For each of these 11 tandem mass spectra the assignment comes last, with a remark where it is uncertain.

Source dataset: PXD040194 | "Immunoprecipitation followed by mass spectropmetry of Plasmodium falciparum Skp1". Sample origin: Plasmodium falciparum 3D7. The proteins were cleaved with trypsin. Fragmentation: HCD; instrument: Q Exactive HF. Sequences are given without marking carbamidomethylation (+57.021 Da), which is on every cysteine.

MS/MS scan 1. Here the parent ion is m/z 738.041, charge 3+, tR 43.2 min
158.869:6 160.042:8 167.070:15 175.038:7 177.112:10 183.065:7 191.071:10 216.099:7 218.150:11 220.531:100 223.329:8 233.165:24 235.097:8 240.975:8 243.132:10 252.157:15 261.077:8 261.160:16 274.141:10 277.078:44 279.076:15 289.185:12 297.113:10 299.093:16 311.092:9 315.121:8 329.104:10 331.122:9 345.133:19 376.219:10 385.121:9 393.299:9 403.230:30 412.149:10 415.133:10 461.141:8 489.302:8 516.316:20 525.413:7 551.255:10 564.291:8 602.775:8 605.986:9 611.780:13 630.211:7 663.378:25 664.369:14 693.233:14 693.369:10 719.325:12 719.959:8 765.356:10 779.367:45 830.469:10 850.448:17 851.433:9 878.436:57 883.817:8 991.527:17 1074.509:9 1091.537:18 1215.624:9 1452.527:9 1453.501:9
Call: no reliable match

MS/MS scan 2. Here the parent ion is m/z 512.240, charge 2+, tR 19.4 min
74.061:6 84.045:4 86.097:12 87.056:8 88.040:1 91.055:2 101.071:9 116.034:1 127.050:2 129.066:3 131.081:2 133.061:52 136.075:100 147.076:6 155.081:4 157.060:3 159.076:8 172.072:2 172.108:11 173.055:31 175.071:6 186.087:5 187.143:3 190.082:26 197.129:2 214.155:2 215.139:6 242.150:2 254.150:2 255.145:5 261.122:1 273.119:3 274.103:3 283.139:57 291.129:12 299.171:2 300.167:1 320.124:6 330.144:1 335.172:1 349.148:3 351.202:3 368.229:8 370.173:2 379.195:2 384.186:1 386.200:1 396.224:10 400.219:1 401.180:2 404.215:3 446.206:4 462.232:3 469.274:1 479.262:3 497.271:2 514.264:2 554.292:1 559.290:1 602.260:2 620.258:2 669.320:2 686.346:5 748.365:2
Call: none found

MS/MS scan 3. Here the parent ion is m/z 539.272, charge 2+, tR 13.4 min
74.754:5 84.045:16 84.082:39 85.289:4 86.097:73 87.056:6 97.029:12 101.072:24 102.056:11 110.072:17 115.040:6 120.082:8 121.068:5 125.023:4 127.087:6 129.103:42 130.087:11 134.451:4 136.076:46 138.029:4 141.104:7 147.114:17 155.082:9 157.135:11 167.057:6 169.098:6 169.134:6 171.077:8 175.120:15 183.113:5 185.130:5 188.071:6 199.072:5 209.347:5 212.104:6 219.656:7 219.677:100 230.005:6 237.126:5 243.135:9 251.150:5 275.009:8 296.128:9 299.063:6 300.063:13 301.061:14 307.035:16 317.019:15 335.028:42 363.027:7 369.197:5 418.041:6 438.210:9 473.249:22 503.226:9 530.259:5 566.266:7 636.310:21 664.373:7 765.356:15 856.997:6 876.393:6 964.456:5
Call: IAQEYPNSR (highly likely)
Residues the ladder does not order: P6-S8
Labelled peaks:
84.045	immonium E-H2O
86.097	immonium L/I
87.056	immonium N
101.072	immonium Q
102.056	immonium E
136.076	immonium Y
157.135	a2
175.120	y1
185.130	b2
237.126	y4^2
438.210	y7-H2O^2
473.249	y4
636.310	y5
765.356	y6
876.393	y7-NH3
964.456	y8

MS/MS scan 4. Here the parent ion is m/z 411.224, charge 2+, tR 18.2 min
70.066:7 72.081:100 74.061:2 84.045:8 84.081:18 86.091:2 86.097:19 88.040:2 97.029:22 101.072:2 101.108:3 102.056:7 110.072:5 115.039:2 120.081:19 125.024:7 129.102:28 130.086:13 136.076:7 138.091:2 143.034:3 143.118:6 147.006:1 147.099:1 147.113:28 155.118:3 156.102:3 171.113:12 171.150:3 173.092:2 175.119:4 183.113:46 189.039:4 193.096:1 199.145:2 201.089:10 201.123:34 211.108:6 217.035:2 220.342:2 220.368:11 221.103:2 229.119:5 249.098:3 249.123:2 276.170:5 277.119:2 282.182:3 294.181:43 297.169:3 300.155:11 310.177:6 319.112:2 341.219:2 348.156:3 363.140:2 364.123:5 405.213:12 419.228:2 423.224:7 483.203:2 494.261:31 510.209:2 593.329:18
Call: EVVAEFK (highly likely)
Residues the ladder does not order: E1-V2
Labelled peaks:
72.081	immonium V
84.045	immonium E-H2O
84.081	immonium K-NH3
101.108	immonium K
102.056	a1
120.081	immonium F
129.102	y1-H2O
130.086	y1-NH3
143.118	VA-CO internal
147.113	y1
171.113	VA internal
171.150	VV-CO internal
173.092	AE-CO internal
199.145	VV internal
201.089	AE internal
201.123	a2
211.108	b2-H2O
229.119	b2
249.123	EF-CO internal
276.170	y2-H2O
277.119	EF internal
294.181	y2
297.169	y5^2
300.155	VAE internal
310.177	b3-H2O
348.156	AEF internal
405.213	y3-H2O
423.224	y3
494.261	y4
593.329	y5

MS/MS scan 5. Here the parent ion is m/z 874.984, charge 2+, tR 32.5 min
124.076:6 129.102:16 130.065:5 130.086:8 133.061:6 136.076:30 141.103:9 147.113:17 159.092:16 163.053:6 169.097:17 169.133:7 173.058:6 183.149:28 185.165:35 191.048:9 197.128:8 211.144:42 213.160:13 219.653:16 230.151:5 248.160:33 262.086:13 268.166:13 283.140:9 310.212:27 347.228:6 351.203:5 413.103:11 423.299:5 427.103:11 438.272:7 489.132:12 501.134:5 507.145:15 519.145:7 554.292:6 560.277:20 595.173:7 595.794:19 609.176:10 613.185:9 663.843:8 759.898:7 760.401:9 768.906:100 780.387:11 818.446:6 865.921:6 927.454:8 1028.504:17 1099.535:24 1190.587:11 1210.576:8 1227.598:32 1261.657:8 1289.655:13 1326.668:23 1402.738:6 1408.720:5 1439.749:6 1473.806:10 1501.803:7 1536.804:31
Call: unassigned

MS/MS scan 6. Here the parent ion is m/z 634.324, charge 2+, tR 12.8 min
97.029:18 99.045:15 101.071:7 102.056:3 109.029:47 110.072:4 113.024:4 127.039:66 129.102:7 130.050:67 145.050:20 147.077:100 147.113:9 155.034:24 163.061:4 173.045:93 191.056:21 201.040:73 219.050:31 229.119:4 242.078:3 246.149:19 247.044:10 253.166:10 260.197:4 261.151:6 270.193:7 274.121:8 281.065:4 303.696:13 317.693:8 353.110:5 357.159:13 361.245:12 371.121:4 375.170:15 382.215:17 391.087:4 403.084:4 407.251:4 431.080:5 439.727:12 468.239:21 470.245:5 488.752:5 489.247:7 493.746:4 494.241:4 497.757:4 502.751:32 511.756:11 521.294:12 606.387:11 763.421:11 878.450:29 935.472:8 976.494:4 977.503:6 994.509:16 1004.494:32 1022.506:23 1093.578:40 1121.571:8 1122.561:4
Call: no confident match

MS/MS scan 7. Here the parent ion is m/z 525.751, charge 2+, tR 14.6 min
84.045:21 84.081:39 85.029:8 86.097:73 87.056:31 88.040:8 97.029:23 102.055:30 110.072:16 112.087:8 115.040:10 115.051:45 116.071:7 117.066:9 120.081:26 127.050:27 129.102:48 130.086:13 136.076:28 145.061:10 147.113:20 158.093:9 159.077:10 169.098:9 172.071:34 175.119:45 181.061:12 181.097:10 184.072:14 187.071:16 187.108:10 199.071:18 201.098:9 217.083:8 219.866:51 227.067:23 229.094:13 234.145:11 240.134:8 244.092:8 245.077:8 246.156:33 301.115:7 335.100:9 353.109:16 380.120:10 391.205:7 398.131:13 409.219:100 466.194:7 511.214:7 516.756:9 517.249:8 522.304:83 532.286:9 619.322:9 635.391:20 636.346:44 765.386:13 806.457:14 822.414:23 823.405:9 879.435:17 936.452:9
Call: NNGNNINYK (more likely than not)
Labelled peaks:
84.081	immonium K-NH3
86.097	immonium L/I
87.056	a1
129.102	y1-H2O
130.086	y1-NH3
136.076	immonium Y
147.113	y1
201.098	a2
229.094	b2
765.386	y6
822.414	y7
936.452	y8

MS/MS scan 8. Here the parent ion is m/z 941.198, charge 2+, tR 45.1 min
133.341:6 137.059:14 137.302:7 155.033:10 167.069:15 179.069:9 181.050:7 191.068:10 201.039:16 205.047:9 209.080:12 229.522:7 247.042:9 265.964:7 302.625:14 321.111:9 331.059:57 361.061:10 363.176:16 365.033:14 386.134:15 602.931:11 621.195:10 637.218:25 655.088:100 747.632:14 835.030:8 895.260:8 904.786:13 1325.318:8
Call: unassigned

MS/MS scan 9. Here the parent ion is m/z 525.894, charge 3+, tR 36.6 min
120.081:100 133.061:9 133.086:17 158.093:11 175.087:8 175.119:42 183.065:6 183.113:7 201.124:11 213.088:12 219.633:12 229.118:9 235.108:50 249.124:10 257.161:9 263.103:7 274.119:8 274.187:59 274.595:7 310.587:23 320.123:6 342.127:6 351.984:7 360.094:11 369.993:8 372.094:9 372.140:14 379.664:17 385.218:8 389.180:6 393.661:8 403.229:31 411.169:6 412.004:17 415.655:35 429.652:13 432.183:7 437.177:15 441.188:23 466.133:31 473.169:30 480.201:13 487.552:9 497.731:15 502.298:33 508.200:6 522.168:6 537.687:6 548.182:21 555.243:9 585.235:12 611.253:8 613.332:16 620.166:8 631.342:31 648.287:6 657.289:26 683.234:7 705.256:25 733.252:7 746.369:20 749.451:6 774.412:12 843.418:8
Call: DNGMEWPDDLDLR (more likely than not)
Labelled peaks:
158.093	y1-NH3
175.119	y1
385.218	y3-H2O
403.229	y3
487.552	y12^3
613.332	y5-H2O
631.342	y5
733.252	b6
746.369	y6
843.418	y7

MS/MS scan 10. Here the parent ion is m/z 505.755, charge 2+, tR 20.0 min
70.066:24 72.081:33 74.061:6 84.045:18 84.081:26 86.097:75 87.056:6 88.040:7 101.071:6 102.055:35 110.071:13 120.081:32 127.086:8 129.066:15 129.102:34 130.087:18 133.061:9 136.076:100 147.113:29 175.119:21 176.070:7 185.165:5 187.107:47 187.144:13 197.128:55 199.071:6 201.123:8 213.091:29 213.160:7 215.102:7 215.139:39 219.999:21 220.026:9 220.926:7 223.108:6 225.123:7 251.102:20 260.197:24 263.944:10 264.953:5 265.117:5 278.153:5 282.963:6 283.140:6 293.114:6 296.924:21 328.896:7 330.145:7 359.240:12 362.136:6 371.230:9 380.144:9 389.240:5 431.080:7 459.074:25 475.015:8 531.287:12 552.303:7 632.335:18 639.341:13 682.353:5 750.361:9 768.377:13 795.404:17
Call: EIESYELK (almost certain)
Residues the ladder does not order: E1-I2
Labelled peaks:
84.045	immonium E-H2O
84.081	immonium K-NH3
86.097	immonium L/I
102.055	a1
129.102	y1-H2O
130.087	y1-NH3
136.076	immonium Y
147.113	y1
215.139	a2
225.123	b2-H2O
260.197	y2
362.136	ESY-H2O internal
371.230	y3-H2O
380.144	ESY internal
389.240	y3
552.303	y4
639.341	y5
750.361	y6-H2O
768.377	y6

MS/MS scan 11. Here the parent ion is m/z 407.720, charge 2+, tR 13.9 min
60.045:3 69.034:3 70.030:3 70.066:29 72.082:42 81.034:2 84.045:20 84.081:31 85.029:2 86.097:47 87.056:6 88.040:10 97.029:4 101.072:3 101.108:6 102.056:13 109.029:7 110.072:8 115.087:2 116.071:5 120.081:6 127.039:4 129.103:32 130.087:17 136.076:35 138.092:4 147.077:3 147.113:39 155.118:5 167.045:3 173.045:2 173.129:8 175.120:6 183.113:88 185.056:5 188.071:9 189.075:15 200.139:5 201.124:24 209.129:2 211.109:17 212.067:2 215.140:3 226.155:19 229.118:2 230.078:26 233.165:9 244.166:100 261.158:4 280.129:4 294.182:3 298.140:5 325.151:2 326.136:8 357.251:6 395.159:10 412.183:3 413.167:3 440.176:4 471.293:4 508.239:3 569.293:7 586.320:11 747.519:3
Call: EVDNIPK (highly likely)
Residues the ladder does not order: E1-V2
Labelled peaks:
70.066	immonium P
72.082	immonium V
84.045	immonium E-H2O
84.081	immonium K-NH3
86.097	immonium L/I
87.056	immonium N
88.040	immonium D
101.108	immonium K
102.056	a1
129.103	y1-H2O
130.087	y1-NH3
147.113	y1
201.124	a2
211.109	b2-H2O
226.155	y2-H2O
229.118	b2
230.078	DN internal
244.166	y2
326.136	b3-H2O
357.251	y3
440.176	b4-H2O
471.293	y4
569.293	y5-NH3
586.320	y5